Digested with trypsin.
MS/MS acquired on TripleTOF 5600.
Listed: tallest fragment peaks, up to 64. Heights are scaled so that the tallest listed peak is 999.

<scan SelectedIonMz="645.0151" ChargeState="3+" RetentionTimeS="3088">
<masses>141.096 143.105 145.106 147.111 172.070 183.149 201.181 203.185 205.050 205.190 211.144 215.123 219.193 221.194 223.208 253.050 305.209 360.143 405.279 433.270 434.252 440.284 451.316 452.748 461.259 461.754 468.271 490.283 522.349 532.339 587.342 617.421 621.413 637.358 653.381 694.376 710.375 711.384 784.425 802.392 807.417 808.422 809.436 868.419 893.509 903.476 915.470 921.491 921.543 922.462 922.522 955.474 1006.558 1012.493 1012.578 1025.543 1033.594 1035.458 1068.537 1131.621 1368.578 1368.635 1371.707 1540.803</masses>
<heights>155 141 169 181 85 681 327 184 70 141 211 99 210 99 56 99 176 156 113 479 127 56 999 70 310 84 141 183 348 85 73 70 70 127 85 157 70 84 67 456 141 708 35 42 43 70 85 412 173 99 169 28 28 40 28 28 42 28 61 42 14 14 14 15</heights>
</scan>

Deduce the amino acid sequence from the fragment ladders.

The precursor ion at m/z 645.0151 carries charge 3+, so its neutral mass is 1932.023 Da.

We read the y series from the C-terminus, starting from water plus a proton (19.018):
y1 451.316: +432.298 = K(+304.21)
y2 522.349: +71.033 = A
y3 653.381: +131.032 = M
y4 802.392: +149.011 = C(+45.99)
y5 915.470: +113.078 = L/I
Delta mass, final y ion to intact peptide (MH+): 1017.56 = a stretch of undetermined residues

Beginning at a proton (1.007), read the b ions from the N-terminus:
b1 433.270: +432.263 = Q with the terminal +304.21
b2 490.283: +57.013 = G
b3 637.358: +147.075 = F
b4 694.376: +57.018 = G
b5 808.422: +114.046 = N
b6 921.491: +113.069 = L/I
b8 1131.621: +210.130 = perhaps L/I + P (order unknown)

Across the two ladders, b 921.491 to the complement of y 915.470: 97.08 = P

The matched peptide is [+304.2054]-QGFGNLPIC[+45.9877]MAK[+304.2054], calculated mass 1932.024 Da. Caveat: nothing in these steps tells L from I.

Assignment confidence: 0.99
Fragment ions: y1 +K[+304.2054] = 451.316; y2 +A = 522.349; y3 +M = 653.381; y4 +C[+45.9877] = 802.392; y5 +I = 915.470; b1 +[+304.2054]-Q = 433.270; b2 +G = 490.283; b3 +F = 637.358; b4 +G = 694.376; b5 +N = 808.422; b6 +L = 921.491; b8 +PI = 1131.621; b6-H2O = 903.476; a1 = 405.279; a6 = 893.509; internal GN = 172.070; internal LP-CO = 183.149; internal LP = 211.144; cleaved tag = 305.209